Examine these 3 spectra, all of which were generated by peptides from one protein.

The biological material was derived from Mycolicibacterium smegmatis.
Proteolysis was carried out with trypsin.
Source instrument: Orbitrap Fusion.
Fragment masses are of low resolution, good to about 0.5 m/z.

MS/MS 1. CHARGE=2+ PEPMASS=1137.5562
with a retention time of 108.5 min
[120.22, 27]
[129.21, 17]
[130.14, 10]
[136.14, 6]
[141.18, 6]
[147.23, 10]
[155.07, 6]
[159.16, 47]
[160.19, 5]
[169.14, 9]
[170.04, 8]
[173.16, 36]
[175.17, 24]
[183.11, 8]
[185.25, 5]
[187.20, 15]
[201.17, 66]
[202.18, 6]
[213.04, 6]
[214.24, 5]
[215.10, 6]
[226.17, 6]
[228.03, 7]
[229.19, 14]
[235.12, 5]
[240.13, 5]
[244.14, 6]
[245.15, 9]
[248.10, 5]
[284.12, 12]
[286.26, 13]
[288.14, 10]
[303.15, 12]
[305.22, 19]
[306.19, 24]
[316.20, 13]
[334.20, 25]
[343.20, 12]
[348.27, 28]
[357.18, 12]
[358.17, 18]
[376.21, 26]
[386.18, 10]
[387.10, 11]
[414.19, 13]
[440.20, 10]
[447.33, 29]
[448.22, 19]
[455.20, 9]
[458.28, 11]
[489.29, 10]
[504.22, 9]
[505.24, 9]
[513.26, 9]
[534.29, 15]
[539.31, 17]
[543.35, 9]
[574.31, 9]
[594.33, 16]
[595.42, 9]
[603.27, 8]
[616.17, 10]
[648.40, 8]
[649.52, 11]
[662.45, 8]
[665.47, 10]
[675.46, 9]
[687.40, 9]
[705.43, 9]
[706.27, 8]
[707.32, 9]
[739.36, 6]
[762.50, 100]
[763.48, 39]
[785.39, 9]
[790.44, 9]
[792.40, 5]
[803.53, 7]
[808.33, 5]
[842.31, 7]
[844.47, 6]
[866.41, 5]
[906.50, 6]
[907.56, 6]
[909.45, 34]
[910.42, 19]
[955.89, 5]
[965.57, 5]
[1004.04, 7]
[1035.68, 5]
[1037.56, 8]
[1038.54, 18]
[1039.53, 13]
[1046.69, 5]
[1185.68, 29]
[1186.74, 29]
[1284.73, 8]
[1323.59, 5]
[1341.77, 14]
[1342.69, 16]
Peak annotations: 120.22 [imm F]; 129.21 [y1-H2O]; 147.23 [y1]; 159.16 [imm W]; 173.16 [a2]; 183.11 [b2-H2O]; 201.17 [b2]; 248.10 [y2]; 305.22 [y3]; 348.27 [b3]; 376.21 [y4]; 447.33 [y5]; 534.29 [b4]; 594.33 [y6]; 665.47 [y7]; 687.40 [b6-H2O]; 705.43 [b6]; 762.50 [y8]; 763.48 [y8 13C]; 785.39 [b7-NH3]; 909.45 [y9]; 910.42 [y9 13C]; 1037.56 [y19 2+]; 1038.54 [y10]; 1039.53 [y10 13C]; 1185.68 [y11]; 1284.73 [y12]; 1341.77 [y13]
Best match: TVFWNGPMGVFEFPAFAAGTK, probability 99%

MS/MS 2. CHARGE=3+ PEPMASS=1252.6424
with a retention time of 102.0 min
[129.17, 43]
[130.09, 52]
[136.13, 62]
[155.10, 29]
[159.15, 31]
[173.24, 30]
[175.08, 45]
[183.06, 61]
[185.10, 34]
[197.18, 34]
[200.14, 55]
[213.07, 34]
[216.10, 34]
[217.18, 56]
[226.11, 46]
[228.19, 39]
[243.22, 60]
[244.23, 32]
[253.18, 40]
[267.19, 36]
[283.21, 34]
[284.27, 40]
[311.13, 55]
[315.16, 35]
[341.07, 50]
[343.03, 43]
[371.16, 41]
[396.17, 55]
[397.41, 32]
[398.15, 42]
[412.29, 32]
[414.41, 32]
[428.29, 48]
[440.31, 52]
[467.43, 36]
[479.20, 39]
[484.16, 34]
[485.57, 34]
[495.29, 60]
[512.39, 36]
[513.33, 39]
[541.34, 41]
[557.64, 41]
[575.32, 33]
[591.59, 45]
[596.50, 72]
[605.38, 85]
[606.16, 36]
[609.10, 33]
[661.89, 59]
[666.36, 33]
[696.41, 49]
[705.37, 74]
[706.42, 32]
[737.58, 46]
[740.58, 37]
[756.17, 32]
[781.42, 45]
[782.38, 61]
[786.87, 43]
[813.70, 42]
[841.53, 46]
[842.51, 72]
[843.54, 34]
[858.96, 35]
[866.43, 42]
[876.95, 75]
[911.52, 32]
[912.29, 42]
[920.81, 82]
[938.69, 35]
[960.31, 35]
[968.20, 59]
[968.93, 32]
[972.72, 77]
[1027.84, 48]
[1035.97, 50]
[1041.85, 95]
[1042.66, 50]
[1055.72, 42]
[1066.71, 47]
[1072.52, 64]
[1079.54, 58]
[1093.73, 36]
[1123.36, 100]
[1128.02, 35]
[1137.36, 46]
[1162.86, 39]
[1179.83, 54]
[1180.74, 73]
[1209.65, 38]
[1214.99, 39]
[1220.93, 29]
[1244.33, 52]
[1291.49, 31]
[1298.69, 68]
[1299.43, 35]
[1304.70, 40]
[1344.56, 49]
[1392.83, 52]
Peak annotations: 129.17 [a1]; 136.13 [imm Y]; 155.10 [b3-H2O 2+]; 440.31 [b4]; 575.32 [y5]; 666.36 [b6]; 781.42 [b7]; 842.51 [y8]; 843.54 [y8 13C]; 876.95 [b18 2+]; 1041.85 [b21 2+]; 1066.71 [y20 2+]; 1072.52 [b10]; 1123.36 [b22 2+ or y22 2+]; 1179.83 [b23 2+]; 1209.65 [b11]; 1244.33 [b24 2+]
Best match: RLGLPEDGFSHISTGGGASLEYLEGKELPGIQVLES, probability 99%

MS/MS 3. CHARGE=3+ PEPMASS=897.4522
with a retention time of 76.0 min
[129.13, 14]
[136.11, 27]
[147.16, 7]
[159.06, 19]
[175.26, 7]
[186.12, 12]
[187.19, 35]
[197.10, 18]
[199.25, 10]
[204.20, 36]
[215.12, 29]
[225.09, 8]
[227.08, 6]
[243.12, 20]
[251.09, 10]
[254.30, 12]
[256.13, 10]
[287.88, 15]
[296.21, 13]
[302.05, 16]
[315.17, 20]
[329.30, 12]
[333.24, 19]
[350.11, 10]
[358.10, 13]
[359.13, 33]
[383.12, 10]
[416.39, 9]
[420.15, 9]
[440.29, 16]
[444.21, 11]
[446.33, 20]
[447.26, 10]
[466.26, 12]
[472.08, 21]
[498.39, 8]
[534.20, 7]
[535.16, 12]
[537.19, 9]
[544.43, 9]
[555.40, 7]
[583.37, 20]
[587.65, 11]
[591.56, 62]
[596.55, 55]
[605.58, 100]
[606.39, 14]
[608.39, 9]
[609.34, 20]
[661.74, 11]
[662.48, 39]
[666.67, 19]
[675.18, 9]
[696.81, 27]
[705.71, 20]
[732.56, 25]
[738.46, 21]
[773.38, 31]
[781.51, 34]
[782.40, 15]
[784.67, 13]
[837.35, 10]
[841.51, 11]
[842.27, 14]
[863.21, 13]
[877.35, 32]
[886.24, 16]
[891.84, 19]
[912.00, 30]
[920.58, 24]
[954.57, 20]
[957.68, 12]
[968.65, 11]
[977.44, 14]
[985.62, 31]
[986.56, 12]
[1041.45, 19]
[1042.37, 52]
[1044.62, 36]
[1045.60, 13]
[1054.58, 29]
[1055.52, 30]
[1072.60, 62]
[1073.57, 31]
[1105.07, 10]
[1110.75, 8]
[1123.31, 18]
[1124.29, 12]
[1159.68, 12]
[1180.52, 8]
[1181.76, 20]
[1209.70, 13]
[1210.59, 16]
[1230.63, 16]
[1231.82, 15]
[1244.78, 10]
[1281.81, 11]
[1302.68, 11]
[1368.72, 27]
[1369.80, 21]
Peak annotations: 129.13 [a1 or y1-H2O]; 136.11 [imm Y]; 147.16 [y1]; 187.19 [y2-NH3]; 204.20 [y2]; 333.24 [y3]; 440.29 [b4]; 446.33 [y4]; 605.58 [b11 2+]; 609.34 [y5]; 705.71 [b13 2+]; 738.46 [y6]; 781.51 [b7]; 782.40 [b7 13C]; 784.67 [b15 2+]; 841.51 [b17 2+]; 877.35 [b18 2+]; 891.84 [p-H2O 3+]; 920.58 [b19 2+ or y8-H2O]; 985.62 [b9]; 986.56 [b9 13C]; 1044.62 [a10]; 1054.58 [b10-H2O]; 1072.60 [b10]; 1073.57 [b10 13C]; 1123.31 [b22 2+]; 1180.52 [y12]; 1209.70 [b11]; 1281.81 [y13]; 1368.72 [y14]; 1369.80 [y14 13C]
Best match: RLGLPEDGFSHISTGGGASLEYLEGK, probability 99%

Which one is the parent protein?
Phosphoglycerate kinase (pgk, A0QWW3).

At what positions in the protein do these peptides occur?
TVFWNGPMGVFEFPAFAAGTK (324-344), RLGLPEDGFSHISTGGGASLEYLEGK (373-398), RLGLPEDGFSHISTGGGASLEYLEGKELPGIQVLES (373-408).

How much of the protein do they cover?
They cover 57 of 408 residues (14%).